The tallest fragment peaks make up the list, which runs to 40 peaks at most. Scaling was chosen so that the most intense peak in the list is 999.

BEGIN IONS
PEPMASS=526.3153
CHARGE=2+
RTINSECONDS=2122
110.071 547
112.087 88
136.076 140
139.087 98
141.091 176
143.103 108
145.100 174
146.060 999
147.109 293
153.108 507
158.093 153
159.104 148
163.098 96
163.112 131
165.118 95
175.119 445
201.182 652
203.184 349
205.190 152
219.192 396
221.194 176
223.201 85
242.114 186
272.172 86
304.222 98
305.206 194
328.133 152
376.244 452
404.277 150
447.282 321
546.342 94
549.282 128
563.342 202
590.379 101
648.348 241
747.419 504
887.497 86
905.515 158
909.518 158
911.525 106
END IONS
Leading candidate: (itraq8)-VVSMVGR
Match probability: 0.90
Mods: an iTRAQ 8-plex tag on the N-terminus
Chemical formula: C38[13C]7H82N13[15N]O12S
Calculated mass: 1050.6163 Da
Intensity explained: 14%
Backbone bonds with an ion: 4 of 6
Ions assigned:
112.087	imm(R-NH3)
158.093	y1-NH3
175.119	y1
404.277	b1
549.282	y5
590.379	b3
648.348	y6

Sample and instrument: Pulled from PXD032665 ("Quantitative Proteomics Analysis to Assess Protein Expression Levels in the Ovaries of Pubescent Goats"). The analysed material came from Capra hircus. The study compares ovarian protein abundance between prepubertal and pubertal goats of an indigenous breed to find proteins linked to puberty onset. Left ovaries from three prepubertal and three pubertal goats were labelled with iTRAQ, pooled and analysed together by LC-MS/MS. Sample conditions: strain: Anhui white goat; material: ovary; itraq mix: prepubertal and pubertal ovaries. Digestion enzyme: trypsin. Tandem mass spectra were obtained on Q Exactive HF.